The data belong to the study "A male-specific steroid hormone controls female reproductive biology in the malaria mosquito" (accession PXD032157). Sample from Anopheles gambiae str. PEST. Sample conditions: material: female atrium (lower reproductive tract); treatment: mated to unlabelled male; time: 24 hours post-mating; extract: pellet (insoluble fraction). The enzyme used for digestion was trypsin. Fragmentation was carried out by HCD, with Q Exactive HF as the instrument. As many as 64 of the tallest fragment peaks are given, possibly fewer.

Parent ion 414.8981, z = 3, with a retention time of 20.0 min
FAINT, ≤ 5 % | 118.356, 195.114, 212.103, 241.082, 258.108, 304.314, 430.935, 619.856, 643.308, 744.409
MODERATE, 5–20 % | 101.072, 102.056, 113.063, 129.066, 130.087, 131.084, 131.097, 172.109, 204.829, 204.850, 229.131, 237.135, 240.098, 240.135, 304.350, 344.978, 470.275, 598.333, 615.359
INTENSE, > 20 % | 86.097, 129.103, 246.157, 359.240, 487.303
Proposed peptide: IKEQEQQIGR[Methyl] (good)
Modified residues: methylation on R10; Chemical formula: C52H91N17O18; Calculated monoisotopic mass: 1241.6728 Da; Mass error: -0.3 ppm; Explained intensity: 60%; Bond coverage: 5 of 9; Precursor neutral mass: 1241.672 Da
Assigned peaks:
86.097,Imm-L/I
101.072,Imm-Q
102.056,Imm-E
172.109,y1-NH3
229.131,y2-NH3
240.098,int EQ-H2O
246.157,y2
258.108,int EQ
359.240,y3
470.275,y4-NH3
487.303,y4
598.333,y5-NH3
615.359,y5
744.409,y6